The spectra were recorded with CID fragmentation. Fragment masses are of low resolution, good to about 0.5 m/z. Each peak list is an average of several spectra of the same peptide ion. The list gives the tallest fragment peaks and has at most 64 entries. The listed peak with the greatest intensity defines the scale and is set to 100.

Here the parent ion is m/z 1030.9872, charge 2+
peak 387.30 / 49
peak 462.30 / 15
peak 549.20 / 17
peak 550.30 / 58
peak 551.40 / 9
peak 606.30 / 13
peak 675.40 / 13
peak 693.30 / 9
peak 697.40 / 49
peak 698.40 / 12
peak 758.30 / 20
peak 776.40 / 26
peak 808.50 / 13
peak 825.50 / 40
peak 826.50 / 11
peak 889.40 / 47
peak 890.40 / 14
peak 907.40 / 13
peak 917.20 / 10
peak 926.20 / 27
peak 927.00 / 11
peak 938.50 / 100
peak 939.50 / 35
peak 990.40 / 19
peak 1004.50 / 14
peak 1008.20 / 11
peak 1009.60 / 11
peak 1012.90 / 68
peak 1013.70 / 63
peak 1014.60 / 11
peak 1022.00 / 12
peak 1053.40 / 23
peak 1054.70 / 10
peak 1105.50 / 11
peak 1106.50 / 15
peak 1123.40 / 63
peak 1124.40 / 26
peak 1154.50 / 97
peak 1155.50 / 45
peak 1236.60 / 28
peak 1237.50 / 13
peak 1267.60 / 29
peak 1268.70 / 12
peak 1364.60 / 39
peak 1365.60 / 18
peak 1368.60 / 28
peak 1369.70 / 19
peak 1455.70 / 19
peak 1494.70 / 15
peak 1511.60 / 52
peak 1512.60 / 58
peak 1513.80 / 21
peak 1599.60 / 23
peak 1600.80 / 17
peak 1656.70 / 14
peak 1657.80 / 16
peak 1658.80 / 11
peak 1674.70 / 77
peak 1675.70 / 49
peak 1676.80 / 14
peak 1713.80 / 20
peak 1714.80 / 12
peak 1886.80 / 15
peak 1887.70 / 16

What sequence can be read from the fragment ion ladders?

Converting the precursor at m/z 1030.9872 (2+) to neutral mass gives 2059.960 Da.

Start at 19.018 (water plus a proton) and follow the y series from the C-terminus:
y ion 387.30: +368.28 = a stretch that the mass alone does not identify
y ion 550.30: +163.00 = Y
y ion 697.40: +147.10 = F
y ion 825.50: +128.10 = K/Q
y ion 938.50: +113.00 = L/I
y ion 1053.40: +114.90 = D
y ion 1154.50: +101.10 = T
y ion 1267.60: +113.10 = L/I
y ion 1368.60: +101.00 = T
y ion 1455.70: +87.10 = S
y ion 1512.60: +56.90 = G
y ion 1599.60: +87.00 = S
y ion 1713.80: +114.20 = N
The last y ion falls 347.17 short of MH+, which corresponds to a stretch that the mass alone does not identify

The b ions, taken from the N-terminus, build up from a proton (1.007):
b ion 462.30: +461.29 = a stretch that the mass alone does not identify
b ion 549.20: +86.90 = S
b ion 606.30: +57.10 = G
b ion 693.30: +87.00 = S
b ion 907.40: +214.10 = a gap that may be D + V, or L/I + T (this step gives no order)
b ion 1008.20: +100.80 = T
b ion 1123.40: +115.20 = D
b ion 1236.60: +113.20 = L/I
b ion 1364.60: +128.00 = K/Q
b ion 1511.60: +147.00 = F
b ion 1674.70: +163.10 = Y
b ion 1886.80: +212.10 = a gap that may be D + P, or L/I + V (this step gives no order)
MH+ - H2O - last b ion: 156.16 = R

These steps get as far as (347.17 Da)NSGSTLTDL(K/Q)FY(212.10 Da)R, leaving the gaps open. Any L could be I.

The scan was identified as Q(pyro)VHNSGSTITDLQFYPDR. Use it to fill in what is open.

The gap of 347.17 is Q(pyro)VH, calculated 347.159.
The gap of 212.10 is PD, calculated 212.080.
The peptide's calculated mass is 2059.960 Da.

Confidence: 0.99
Fragment annotation:
y3 +PDR 387.30
y4 +Y 550.30
y5 +F 697.40
y6 +Q 825.50
y7 +L 938.50
y8 +D 1053.40
y9 +T 1154.50
y10 +I 1267.60
y11 +T 1368.60
y12 +S 1455.70
y13 +G 1512.60
y14 +S 1599.60
y15 +N 1713.80
y16²⁺ +H 926.20
b4 462.30
b5 +S 549.20
b6 +G 606.30
b7 +S 693.30
b9 +TI 907.40
b10 +T 1008.20
b11 +D 1123.40
b12 +L 1236.60
b13 +Q 1364.60
b14 +F 1511.60
b15 +Y 1674.70
b17 +PD 1886.80
b7-H2O 675.40
b8-H2O 776.40
b9-H2O 889.40
b10-H2O 990.40
b11-H2O 1105.50
b11-NH3 1106.50
b15-H2O 1656.70
b15-NH3 1657.80
b14-NH3 or y13-H2O 1494.70
parent-H2O²⁺ 1022.00
y4 isotope 551.40
y5 isotope 698.40
y6 isotope 826.50
y7 isotope 939.50
b11 isotope 1124.40
y9 isotope 1155.50
b12 isotope 1237.50
y10 isotope 1268.70
b13 isotope 1365.60
y11 isotope 1369.70
b15-NH3 isotope 1658.80
b15 isotope 1675.70
y15 isotope 1714.80
b17 isotope 1887.70